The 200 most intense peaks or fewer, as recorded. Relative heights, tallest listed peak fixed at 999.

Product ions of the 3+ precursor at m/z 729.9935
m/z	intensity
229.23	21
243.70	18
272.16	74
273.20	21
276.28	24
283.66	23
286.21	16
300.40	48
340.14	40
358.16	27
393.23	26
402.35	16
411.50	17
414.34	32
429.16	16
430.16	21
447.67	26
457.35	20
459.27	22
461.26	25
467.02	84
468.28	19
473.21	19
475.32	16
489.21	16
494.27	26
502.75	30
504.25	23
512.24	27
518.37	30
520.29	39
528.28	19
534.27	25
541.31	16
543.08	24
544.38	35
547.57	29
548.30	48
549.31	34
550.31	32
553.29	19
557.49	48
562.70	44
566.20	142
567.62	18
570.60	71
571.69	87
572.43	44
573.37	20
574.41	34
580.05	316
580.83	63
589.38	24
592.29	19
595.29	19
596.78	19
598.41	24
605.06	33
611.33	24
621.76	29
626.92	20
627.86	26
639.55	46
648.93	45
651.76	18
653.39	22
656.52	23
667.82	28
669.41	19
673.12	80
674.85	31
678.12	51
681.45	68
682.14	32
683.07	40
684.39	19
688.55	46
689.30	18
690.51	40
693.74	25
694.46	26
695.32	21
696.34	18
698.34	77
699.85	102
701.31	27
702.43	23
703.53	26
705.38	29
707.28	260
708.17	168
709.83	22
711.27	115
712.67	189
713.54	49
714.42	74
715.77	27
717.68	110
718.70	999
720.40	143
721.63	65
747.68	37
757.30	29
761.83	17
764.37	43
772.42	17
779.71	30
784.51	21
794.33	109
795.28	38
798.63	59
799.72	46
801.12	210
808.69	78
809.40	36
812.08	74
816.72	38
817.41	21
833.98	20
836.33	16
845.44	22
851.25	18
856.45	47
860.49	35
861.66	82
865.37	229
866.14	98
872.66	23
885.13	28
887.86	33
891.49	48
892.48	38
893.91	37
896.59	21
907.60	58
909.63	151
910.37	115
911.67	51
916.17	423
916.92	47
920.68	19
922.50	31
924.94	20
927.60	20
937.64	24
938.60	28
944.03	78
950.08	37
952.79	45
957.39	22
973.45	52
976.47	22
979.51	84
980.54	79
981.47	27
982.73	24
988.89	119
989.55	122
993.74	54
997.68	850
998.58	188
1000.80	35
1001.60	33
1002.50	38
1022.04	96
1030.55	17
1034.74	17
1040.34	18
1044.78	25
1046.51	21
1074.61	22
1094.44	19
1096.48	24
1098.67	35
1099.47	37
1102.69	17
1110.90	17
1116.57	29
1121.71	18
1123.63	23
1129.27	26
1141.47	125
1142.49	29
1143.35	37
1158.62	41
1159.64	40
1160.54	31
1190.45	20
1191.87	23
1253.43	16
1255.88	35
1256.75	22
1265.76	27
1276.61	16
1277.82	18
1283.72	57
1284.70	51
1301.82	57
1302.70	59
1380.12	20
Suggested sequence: GHYTEGAELIDSVLDVC(cam)C(cam)K with a sodium ion in place of a proton (+21.982 Da); the site is not settled (0.90)
From protein: Tubulin beta chain (TB927.1.2330, Q4GYY6)
Location: 104-122
Organism: Trypanosoma brucei
Annotation:
| m/z | ion |
|---|---|
| 358.16 | b(3) |
| 459.27 | b(4) |
| 467.02 | y(3) |
| 566.20 | y(4) |
| 711.27 | y(18)+++ |
| 794.33 | y(6) |
| 795.28 | y(6) isotope |
| 801.12 | y(14)++ |
| 861.66 | b(16)++ |
| 865.37 | y(15)++ |
| 916.17 | y(16)++ |
| 988.89 | y(17)-NH3++ or y(17)-H2O++ |
| 997.68 | y(17)++ |

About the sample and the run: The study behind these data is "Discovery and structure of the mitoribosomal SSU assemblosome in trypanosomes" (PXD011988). Sample organism: Trypanosoma brucei brucei TREU927. Reduction (TCEP), alkylation (iodoacetamide), Lys-C and trypsin digestion, Sep-Pak tC18 cleanup; LC-MS/MS on LTQ Orbitrap Elite, 120,000 resolution MS1, ion trap fragmentation. Sample conditions: strain: TREU927; material: affinity-purified mitoribosomal small subunit assembly intermediate. The protease used was trypsin. MS instrument: LTQ Orbitrap Elite. Expect fragment mass errors of up to 0.5 m/z.